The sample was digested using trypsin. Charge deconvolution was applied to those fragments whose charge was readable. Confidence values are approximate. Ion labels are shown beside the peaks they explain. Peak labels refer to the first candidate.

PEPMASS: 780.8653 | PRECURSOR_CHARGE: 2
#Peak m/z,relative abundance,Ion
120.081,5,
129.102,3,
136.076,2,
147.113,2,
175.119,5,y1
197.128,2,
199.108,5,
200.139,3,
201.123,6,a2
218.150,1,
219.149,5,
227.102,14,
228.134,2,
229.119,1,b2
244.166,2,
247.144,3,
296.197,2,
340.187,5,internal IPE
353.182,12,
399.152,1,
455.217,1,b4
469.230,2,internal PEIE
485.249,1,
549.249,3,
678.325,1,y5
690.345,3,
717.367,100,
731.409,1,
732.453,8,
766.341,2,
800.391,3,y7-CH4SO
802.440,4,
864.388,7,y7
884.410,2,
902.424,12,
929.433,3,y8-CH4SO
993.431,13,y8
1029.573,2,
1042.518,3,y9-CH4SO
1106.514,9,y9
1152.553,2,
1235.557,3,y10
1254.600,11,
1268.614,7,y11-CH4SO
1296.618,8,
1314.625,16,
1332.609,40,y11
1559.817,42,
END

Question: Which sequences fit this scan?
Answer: DIPEIEGEM[+15.9949]NLER
Certainty: high, 99%

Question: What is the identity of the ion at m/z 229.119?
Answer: Assignment for m/z 229.119: b2, i.e. the first 2 residues (DI), charge 1+.

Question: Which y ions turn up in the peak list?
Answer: y1, y5, y7, y8, y9, y10 and y11.

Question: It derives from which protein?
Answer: RNA cytidine acetyltransferase (LOC104233151, A0A1U7XCW2, Nicotiana sylvestris), residues 880 to 892; the same sequence is also encoded elsewhere (other genes: 3).

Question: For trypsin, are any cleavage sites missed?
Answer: No missed sites.